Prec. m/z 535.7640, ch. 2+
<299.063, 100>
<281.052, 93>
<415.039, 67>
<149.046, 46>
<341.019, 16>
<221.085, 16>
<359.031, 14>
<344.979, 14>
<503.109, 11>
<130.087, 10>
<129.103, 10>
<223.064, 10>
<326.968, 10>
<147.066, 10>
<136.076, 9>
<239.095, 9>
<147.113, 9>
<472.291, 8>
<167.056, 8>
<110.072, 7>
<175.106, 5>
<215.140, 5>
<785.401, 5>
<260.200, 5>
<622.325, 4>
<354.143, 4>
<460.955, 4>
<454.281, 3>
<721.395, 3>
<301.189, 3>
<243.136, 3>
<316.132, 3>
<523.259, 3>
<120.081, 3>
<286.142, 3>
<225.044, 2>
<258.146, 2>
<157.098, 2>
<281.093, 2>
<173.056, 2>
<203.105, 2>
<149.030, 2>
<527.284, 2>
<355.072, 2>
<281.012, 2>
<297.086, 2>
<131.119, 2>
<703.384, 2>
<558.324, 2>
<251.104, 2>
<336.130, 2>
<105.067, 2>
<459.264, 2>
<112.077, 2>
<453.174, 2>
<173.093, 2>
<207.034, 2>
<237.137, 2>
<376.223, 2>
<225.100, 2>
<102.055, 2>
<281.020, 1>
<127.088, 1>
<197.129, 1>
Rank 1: DGLYVM[Oxidation]TQK
Reliability: good, 90%
Alternatives: -
Monoisotopic mass: 1069.5114 Da | Share of listed intensity explained: 11% | Backbone bonds with an ion: 6 of 8 | Species: Saccharomyces cerevisiae | Measured neutral mass: 1069.513 Da | Order not fixed by the main ion series: D1-G2, T7-Q8
Annotated peaks:
<299.063, 100> unknown
<281.052, 93> unknown
<415.039, 67> unknown
<149.046, 46> unknown
<341.019, 16> unknown
<221.085, 16> unknown
<359.031, 14> unknown
<344.979, 14> unknown
<503.109, 11> unknown
<130.087, 10> y1-NH3+
<129.103, 10> y1-H2O+
<223.064, 10> unknown
<326.968, 10> unknown
<147.066, 10> unknown
<136.076, 9> immonium Y
<239.095, 9> unknown
<147.113, 9> y1+
<472.291, 8> unknown
<167.056, 8> unknown
<110.072, 7> unknown
<175.106, 5> unknown
<215.140, 5> unknown
<785.401, 5> y6+
<260.200, 5> unknown
<622.325, 4> y5+
<354.143, 4> unknown
<460.955, 4> unknown
<454.281, 3> unknown
<721.395, 3> y6-CH4SO+
<301.189, 3> unknown
<243.136, 3> unknown
<316.132, 3> unknown
<523.259, 3> y4+
<120.081, 3> unknown
<286.142, 3> b3+
<225.044, 2> unknown
<258.146, 2> a3+
<157.098, 2> unknown
<281.093, 2> unknown
<173.056, 2> b2+
<203.105, 2> unknown
<149.030, 2> unknown
<527.284, 2> unknown
<355.072, 2> unknown
<281.012, 2> unknown
<297.086, 2> unknown
<131.119, 2> unknown
<703.384, 2> unknown
<558.324, 2> unknown
<251.104, 2> unknown
<336.130, 2> unknown
<105.067, 2> unknown
<459.264, 2> unknown
<112.077, 2> unknown
<453.174, 2> unknown
<173.093, 2> unknown
<207.034, 2> unknown
<237.137, 2> unknown
<376.223, 2> y3+
<225.100, 2> unknown
<102.055, 2> unknown
<281.020, 1> unknown
<127.088, 1> unknown
<197.129, 1> unknown

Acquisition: The specimen is from Saccharomyces cerevisiae. Experimental condition: material: mitochondria; genotype: fmp40 deletion; method: Orbitrap Exploris 480, DDA positive mode. Digestion enzyme: trypsin. Note that fragmentation was by HCD.